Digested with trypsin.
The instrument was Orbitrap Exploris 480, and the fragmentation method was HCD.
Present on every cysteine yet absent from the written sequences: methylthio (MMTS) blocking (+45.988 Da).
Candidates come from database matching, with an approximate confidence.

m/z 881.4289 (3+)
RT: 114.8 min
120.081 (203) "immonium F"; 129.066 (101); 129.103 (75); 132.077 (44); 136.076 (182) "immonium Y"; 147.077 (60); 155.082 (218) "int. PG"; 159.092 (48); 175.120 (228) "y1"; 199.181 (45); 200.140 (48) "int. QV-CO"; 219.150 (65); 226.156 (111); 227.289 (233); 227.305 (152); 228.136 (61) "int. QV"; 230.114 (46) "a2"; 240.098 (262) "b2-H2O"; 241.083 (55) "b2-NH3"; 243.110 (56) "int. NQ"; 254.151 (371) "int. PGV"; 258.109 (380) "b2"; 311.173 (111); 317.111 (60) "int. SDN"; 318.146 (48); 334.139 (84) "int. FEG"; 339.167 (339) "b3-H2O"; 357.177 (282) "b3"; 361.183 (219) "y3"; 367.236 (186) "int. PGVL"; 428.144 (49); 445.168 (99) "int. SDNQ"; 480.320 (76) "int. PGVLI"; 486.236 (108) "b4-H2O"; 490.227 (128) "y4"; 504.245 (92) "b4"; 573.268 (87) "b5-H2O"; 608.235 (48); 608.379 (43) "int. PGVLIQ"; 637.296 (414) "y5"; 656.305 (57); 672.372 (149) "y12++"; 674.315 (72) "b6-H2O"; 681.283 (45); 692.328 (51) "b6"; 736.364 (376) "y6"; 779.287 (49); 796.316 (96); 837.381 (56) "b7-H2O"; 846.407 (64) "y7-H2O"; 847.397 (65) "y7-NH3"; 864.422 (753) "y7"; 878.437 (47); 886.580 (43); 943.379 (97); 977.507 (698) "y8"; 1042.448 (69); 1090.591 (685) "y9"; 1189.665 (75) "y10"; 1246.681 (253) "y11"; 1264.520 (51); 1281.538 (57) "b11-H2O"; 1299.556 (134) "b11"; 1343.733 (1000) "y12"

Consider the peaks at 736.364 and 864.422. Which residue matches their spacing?
The spacing of 128.058 matches glutamine (Q), whose residue mass is 128.059.

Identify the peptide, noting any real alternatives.
EQVFSTYSDNQPGVLIQVFEGER - 99%

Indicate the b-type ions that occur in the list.
b2, b3, b4, b6 and b11.